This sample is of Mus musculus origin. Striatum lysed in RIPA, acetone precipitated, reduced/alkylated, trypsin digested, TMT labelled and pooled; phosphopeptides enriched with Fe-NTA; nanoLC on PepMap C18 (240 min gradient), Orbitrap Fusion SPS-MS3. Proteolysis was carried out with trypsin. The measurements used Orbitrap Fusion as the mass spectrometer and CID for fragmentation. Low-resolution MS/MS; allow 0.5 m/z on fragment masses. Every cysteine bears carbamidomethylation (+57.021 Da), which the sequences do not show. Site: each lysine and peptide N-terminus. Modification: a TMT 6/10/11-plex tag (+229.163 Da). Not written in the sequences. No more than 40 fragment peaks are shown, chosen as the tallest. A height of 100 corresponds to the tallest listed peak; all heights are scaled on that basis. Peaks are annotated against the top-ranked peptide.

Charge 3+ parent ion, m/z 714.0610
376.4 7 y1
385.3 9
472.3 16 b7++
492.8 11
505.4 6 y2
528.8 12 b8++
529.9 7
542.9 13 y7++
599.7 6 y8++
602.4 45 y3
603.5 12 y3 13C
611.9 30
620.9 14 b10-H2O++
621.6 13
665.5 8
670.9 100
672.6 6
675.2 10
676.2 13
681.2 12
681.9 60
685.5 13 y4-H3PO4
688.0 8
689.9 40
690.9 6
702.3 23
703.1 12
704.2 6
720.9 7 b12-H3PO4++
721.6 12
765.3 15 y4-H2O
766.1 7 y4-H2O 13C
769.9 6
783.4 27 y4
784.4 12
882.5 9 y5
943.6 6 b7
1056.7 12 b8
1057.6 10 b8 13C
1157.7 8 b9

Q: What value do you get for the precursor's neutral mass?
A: From (m/z − 1.00728) × 3 we get 2139.161 Da.

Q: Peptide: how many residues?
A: 15 residues long.

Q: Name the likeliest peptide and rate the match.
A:
#1 GISQTNLITTVT(+79.97)PEK: strong
#2 GISQTNLITT(+79.97)VTPEK: very weak

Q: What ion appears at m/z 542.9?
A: The peak at m/z 542.9 comes from y7++, that is, the last 7 residues (TTVTPEK), charge 2+.

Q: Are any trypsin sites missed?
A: No missed sites.